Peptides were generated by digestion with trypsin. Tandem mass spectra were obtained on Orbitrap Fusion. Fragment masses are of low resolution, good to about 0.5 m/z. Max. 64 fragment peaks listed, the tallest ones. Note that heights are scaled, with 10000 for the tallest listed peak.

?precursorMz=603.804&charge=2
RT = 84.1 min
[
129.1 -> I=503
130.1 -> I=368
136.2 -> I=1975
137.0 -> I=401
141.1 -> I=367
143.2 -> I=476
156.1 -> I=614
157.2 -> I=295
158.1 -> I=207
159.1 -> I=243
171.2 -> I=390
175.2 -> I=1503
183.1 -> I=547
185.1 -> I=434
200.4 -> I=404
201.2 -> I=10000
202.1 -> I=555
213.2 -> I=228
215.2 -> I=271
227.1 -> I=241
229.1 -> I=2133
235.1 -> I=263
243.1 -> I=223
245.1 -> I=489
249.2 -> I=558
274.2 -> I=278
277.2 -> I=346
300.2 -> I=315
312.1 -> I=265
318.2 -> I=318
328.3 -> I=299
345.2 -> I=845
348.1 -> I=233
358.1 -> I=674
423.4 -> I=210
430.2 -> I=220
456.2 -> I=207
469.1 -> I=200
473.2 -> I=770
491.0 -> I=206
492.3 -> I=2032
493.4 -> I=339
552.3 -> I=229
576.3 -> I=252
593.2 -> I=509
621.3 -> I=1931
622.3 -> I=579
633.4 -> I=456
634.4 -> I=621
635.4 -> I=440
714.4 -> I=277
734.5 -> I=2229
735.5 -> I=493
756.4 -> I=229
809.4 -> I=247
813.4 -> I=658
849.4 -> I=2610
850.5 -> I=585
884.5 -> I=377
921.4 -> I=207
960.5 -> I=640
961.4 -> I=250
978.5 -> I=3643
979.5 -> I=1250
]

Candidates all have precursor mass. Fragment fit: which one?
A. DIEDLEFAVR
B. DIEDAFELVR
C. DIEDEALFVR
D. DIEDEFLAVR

A = DIEDLEFAVR. The matched b and y ions number 11 for A, 8 for B, 8 for C and 9 for D.

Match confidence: 99%
Peaks accounted for: y1 (175.2), y2 (274.2), y3 (345.2), y4 (492.3), y5 (621.3), y6 (734.5), y7 (849.4), y8 (978.5), b2 (229.1), b3 (358.1), b4 (473.2), y3-NH3 (328.3), y8-H2O (960.5), a2 (201.2), y4 13C (493.4), y5 13C (622.3), y6 13C (735.5), y7 13C (850.5), y8 13C (979.5)